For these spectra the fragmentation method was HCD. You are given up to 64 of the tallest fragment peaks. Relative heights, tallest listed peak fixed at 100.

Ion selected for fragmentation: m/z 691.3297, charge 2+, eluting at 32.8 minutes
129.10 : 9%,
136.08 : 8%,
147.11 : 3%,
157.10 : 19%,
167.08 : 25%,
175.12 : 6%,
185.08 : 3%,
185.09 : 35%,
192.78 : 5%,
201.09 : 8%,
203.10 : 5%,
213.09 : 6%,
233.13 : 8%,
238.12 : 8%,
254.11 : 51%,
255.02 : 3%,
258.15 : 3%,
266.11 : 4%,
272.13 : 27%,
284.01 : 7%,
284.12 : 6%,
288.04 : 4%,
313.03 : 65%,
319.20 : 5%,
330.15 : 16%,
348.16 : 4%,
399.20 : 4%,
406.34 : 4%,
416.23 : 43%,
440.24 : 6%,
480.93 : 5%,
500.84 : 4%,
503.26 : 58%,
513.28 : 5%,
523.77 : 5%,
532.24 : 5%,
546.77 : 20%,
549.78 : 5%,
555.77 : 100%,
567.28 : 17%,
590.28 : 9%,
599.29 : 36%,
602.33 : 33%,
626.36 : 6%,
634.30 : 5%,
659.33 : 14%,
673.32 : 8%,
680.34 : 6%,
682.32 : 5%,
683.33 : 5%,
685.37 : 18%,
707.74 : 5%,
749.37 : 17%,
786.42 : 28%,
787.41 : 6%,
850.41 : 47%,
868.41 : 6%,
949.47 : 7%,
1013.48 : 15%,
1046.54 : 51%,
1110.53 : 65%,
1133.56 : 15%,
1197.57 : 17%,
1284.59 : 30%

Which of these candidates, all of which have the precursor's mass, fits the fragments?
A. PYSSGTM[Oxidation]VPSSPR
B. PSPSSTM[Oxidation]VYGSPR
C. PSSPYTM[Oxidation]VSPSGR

Select C (PSSPYTM[Oxidation]VSPSGR). b and y ions with a match: 3 for A, 7 for B and 15 for C.

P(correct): 99%
Interpreted peaks: 136.08 [immonium Y] | 157.10 [a2] | 167.08 [b2-H2O] | 175.12 [y1] | 185.09 [b2] | 254.11 [b3-H2O] | 272.13 [b3] | 330.15 [SPY-H2O internal] | 348.16 [SPY internal] | 399.20 [y4-NH3] | 416.23 [y4] | 503.26 [y5] | 523.77 [y10-CH4SO²⁺] | 532.24 [b5] | 546.77 [y10-H2O²⁺] | 555.77 [y10²⁺] | 567.28 [y11-CH4SO²⁺] | 590.28 [y11-H2O²⁺] | 599.29 [y11²⁺] | 602.33 [y6] | 659.33 [p-CH4SO²⁺] | 682.32 [p-H2O²⁺] | 685.37 [y7-CH4SO] | 749.37 [y7] | 786.42 [y8-CH4SO] | 850.41 [y8] | 949.47 [y9-CH4SO] | 1013.48 [y9] | 1046.54 [y10-CH4SO] | 1110.53 [y10] | 1197.57 [y11] | 1284.59 [y12]